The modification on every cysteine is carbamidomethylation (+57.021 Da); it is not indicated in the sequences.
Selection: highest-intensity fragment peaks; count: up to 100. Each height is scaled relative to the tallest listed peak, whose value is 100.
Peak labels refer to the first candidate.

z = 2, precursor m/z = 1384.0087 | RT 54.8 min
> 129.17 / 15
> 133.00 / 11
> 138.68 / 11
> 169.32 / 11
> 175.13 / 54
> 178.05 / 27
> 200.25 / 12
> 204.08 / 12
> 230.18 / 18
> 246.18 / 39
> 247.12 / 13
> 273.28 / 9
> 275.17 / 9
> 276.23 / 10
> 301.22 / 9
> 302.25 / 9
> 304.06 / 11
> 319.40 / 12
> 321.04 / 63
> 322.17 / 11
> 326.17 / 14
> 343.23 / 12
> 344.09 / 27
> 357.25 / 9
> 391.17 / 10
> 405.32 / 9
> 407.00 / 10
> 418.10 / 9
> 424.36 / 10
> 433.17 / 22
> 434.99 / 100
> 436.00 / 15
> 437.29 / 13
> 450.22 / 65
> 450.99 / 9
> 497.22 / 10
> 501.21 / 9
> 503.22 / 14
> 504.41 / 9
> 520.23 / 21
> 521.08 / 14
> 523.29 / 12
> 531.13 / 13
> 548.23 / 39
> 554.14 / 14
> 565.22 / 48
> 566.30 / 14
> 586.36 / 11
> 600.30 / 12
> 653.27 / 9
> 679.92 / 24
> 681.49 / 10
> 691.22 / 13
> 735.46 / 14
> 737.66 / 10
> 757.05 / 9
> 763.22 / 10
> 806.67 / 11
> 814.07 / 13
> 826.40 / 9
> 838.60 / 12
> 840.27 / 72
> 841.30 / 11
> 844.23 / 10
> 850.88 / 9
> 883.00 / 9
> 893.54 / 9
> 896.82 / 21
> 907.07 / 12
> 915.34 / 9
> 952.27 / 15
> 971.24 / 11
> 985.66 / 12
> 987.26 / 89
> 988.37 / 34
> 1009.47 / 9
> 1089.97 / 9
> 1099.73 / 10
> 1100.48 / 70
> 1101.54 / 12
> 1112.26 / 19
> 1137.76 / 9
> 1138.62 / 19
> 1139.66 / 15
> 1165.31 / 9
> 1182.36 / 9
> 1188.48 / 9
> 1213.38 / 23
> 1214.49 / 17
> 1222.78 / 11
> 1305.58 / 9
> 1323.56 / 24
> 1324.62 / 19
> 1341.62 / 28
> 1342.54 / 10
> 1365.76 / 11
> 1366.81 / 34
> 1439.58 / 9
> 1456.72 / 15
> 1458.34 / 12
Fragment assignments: a(1) (133.00), y(1) (175.13), b(2) (321.04), b(3)-NH3 (418.10), y(3)-NH3 (433.17), b(3) (434.99), b(3) isotope (436.00), y(3) (450.22), a(4) (520.23), b(4)-NH3 (531.13), b(4) (548.23), y(4) (565.22), y(4) isotope (566.30), b(5)-NH3 (691.22), y(6) (840.27), y(6) isotope (841.30), y(7) (987.26), y(7) isotope (988.37), y(8) (1100.48), y(8) isotope (1101.54), y(9) (1213.38), y(9) isotope (1214.49), y(10)-H2O (1323.56), y(10)-H2O isotope (1324.62), y(10) (1341.62), y(10) isotope (1342.54), y(11)-NH3 (1439.58), y(11) (1456.72)
Peptide: CCNICGTSENDDQLLFCDDCDR (0.99)
Modifications: only the fixed ones
Molecular formula: C105H163N33O45S5
Bond coverage: 12 of 21
Protein: Zinc finger protein ubi-d4 (DPF2, Q92785)
Organism: Homo sapiens
Precursor neutral mass: 2766.003 Da
Order not fixed by the main ion series: C5-D11, C17-D18, C20-D21

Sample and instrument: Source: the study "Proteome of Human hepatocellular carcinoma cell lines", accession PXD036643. The biological material was derived from Homo sapiens. Cells lysed in T-PER with sonication, FASP trypsin digestion, high-pH reversed-phase tip fractionation into six fractions; nanoLC C18 80-min gradient on Orbitrap Fusion Lumos, DDA with HCD and ion-trap MS2. Experimental condition: run type: fraction series; strain: HCCLM3; material: cultured cells; health: hepatocellular carcinoma; medium: DMEM with 10% fetal bovine serum; extract: whole-cell lysate tryptic peptides, high-pH reversed-phase fractionated; fraction: 1. The proteins had been digested by trypsin. The experiment used HCD for fragmentation. Fragment masses are of low resolution, good to about 0.5 m/z.